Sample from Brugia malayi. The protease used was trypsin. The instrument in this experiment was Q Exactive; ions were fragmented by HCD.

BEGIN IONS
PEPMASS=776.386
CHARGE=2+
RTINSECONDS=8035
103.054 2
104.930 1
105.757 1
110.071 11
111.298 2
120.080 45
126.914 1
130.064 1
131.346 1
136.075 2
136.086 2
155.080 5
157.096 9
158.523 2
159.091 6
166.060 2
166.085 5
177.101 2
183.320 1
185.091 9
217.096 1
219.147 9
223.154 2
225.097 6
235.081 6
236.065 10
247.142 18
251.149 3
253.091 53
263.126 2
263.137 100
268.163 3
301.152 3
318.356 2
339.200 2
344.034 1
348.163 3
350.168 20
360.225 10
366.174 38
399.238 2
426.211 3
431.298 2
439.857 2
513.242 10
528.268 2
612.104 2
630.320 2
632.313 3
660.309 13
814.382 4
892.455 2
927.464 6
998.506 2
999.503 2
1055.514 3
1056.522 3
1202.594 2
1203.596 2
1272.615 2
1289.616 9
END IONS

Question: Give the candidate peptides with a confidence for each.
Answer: DHIFFPGLAGFSPF 0.99

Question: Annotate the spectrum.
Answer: 110.071: Imm-H, 120.080: Imm-F, 155.080: int PG, 157.096: int SP-28, 166.085: y1, 185.091: int SP, 223.154: int HI-28, 225.097: a2, 235.081: b2-18, 251.149: int HI, 253.091: b2, 263.137: y2, 268.163: int PGL, 339.200: int PGLA, 348.163: b3-18, 350.168: y3, 366.174: b3, 513.242: b4, 528.268: b10^2+, 632.313: a5, 660.309: b5, 814.382: b7, 892.455: y9, 927.464: b8, 998.506: b9, 999.503: b9 iso1, 1055.514: b10, 1056.522: b10 iso1, 1202.594: b11, 1203.596: b11 iso1, 1289.616: b12

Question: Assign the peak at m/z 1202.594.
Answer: mz=1202.594; ion=b11; description=the first 11 residues (DHIFFPGLAGF), charge 1+

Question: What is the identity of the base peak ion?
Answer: The peak at m/z 263.137 is assigned to y2, which represents the last 2 residues (PF), charge 1+.

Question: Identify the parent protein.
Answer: Purine nucleoside phosphorylase (bma-pnp-1, A0A0H5RZ85), residues 149 to 162.

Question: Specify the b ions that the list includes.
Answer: b2, b3, b4, b5, b7, b8, b9, b10, b11 and b12.